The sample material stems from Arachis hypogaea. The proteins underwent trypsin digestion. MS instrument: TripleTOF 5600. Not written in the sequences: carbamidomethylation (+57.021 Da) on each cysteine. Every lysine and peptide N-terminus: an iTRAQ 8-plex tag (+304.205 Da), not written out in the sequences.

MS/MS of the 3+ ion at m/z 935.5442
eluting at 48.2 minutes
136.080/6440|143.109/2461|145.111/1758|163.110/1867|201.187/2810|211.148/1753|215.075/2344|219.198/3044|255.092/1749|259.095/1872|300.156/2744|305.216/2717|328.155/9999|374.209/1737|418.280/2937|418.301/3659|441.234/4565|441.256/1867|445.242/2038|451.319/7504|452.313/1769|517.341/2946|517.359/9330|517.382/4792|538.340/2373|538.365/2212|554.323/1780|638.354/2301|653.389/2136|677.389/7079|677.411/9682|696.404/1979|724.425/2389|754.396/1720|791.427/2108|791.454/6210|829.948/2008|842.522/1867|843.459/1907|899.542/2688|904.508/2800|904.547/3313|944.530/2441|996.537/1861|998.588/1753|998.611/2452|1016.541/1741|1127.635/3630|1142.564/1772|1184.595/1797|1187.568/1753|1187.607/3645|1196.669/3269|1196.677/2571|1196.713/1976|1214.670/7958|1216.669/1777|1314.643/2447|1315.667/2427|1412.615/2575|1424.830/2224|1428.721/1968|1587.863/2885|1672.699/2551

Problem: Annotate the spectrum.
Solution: 451.319 y1 | 677.411 y3 | 791.454 y4 | 904.547 y5 | 418.301 b1 | 517.359 b2 | 842.522 b5 | 899.542 b6 | 998.611 b7 | 1127.635 b8 | 1214.670 b9 | 1424.830 b11 | 1587.863 b12 | 1016.541 y6-NH3 | 944.530 y14-H2O++ | 1196.677 b9-H2O | 445.242 internal-PLYA

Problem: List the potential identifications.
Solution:
* LVPVEGVESPLYALEINPEK	very high, 99%